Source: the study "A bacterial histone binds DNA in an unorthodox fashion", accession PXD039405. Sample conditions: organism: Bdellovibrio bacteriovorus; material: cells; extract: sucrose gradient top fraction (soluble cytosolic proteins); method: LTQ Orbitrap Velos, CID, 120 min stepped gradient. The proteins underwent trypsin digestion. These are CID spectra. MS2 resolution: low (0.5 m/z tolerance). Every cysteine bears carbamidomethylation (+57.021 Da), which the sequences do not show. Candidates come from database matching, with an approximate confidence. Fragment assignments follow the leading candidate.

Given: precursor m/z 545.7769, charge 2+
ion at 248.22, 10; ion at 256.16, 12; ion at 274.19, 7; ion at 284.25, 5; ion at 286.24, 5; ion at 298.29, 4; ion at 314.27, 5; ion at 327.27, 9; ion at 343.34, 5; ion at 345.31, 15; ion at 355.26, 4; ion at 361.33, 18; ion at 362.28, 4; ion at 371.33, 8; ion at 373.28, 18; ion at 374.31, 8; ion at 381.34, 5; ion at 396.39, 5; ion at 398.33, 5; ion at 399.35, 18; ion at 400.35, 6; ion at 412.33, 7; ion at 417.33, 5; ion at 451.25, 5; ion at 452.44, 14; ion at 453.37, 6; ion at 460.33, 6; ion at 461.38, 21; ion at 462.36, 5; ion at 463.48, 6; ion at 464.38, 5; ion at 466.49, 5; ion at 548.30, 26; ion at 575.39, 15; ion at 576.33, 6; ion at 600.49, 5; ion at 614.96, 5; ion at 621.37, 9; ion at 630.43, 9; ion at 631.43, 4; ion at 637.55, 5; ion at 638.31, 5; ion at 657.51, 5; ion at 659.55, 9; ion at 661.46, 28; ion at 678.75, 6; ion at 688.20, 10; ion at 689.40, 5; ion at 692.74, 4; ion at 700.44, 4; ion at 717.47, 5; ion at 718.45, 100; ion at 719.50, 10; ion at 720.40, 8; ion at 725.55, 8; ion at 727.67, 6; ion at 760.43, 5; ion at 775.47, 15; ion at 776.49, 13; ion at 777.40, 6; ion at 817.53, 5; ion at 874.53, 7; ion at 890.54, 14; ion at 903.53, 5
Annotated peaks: 374.31 y3 +AQR | 461.38 y4 +S | 548.30 y5 +S | 661.46 y6 +I | 718.45 y7 +G | 817.53 y8 +V | 874.53 y9 +G | 274.19 b3 +DTG | 373.28 b4 +V | 630.43 b7 +GIS | 717.47 b8 +S | 286.24 y2-NH3 | 256.16 b3-H2O | 355.26 b4-H2O | 412.33 b5-H2O | 345.31 a4 | 760.43 a9 | 462.36 y4 isotope | 631.43 b7 isotope | 719.50 y7 isotope
Candidates:
* DTGVGISSAQR: firm
PTMs: none
Molecular formula: C43H75N15O18
Mass error: -2.0 ppm
Cleavages seen: 7 of 10
Protein: histidine kinase (Bd0584, Q6MQ95)
Location: 452-462
Protein's organism: Bdellovibrio bacteriovorus
Residues whose order the peaks leave open: D1-T2, A9-R11